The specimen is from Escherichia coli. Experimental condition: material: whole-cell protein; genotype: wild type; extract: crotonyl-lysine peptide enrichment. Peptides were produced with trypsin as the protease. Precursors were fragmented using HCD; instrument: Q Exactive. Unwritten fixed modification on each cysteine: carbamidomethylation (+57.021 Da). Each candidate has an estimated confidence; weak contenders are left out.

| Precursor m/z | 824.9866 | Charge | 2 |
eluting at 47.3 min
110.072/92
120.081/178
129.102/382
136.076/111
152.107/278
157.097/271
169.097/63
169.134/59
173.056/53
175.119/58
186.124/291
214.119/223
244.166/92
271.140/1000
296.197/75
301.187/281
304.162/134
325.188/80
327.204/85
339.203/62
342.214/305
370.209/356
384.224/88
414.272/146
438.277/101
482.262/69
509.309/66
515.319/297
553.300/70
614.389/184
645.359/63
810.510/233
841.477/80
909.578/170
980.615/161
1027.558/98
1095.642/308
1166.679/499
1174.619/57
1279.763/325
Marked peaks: y2 +PK at 244.166, y3 +G at 301.187, y4 +L at 414.272, y5 +T at 515.319, y6 +V at 614.389, y7 +K[Crotonyl] at 810.510, y8 +V at 909.578, y9 +A at 980.615, y10 +D at 1095.642, y11 +A at 1166.679, y12 +L at 1279.763, b2 +GV at 157.097, b3 +N at 271.140, b4 +V at 370.209, a2 at 129.102, a4 at 342.214, int(VN-CO) at 186.124, int(VN) at 214.119, int(VK[Crotonyl]) at 296.197, int(NVL) at 327.204, int(DAVK[Crotonyl]) at 482.262
Top candidate: GVNVLADAVK[Crotonyl]VTLGPK, probability 0.99
PTMs: crotonylation on K10
Calculated monoisotopic mass: 1647.9560 Da
Error: +1.6 ppm
Explained intensity: 76%
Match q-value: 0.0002
Taxon: Escherichia coli
Neutral mass: 1647.959 Da
Residues the ladder does not order: G1-V2, P15-K16